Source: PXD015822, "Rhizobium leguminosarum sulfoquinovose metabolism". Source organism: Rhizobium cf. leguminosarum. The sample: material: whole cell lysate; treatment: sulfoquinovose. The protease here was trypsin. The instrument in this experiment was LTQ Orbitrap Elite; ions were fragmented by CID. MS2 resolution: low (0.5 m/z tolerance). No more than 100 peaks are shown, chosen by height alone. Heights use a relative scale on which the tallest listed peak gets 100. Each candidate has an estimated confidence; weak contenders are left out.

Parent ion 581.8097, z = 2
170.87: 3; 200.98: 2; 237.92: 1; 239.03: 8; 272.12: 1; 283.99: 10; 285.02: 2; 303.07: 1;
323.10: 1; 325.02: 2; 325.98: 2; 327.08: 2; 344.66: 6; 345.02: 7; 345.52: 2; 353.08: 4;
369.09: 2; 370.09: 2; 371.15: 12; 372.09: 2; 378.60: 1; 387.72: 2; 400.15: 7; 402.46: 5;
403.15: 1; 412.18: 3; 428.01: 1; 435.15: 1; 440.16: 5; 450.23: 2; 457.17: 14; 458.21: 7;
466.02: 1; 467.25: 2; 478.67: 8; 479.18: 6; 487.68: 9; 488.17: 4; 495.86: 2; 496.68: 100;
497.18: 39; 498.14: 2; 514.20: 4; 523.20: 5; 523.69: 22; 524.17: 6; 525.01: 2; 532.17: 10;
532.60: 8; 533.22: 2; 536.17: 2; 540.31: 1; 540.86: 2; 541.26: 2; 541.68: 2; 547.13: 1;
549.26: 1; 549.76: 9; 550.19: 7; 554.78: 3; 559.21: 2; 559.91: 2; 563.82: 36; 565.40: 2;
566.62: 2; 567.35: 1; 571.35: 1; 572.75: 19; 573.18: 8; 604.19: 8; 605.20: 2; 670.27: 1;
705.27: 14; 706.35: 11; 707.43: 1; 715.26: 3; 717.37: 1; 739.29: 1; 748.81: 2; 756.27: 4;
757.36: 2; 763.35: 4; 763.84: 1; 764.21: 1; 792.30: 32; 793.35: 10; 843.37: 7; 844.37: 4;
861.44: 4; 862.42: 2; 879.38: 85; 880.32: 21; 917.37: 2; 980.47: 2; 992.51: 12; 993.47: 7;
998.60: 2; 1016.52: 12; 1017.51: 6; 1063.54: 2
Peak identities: [(283.99, "b3"), (371.15, "b4"), (372.09, "b4 isotope"), (400.15, "y4"), (457.17, "y5"), (458.21, "b5"), (487.68, "y10-H2O(2+)"), (496.68, "y10(2+)"), (532.17, "y11(2+)"), (541.26, "b6-H2O"), (559.21, "b6"), (572.75, "prec-H2O(2+)"), (604.19, "y6"), (605.20, "y6 isotope"), (705.27, "y7"), (763.35, "b8"), (792.30, "y8"), (793.35, "y8 isotope"), (879.38, "y9"), (880.32, "y9 isotope"), (992.51, "y10"), (993.47, "y10 isotope"), (1016.52, "b11"), (1017.51, "b11 isotope"), (1063.54, "y11")]
Peptide matches:
- VAISSTM[+15.9949]GPGVK (prob. 99%)
Modified residues: oxidation on M7
Formula: C49H87N13O17S
Calculated monoisotopic mass: 1161.6064 Da
Share of listed intensity explained: 56%
Backbone bonds with an ion: 9 of 11
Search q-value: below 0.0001
Stretches of unproven order: P9-V11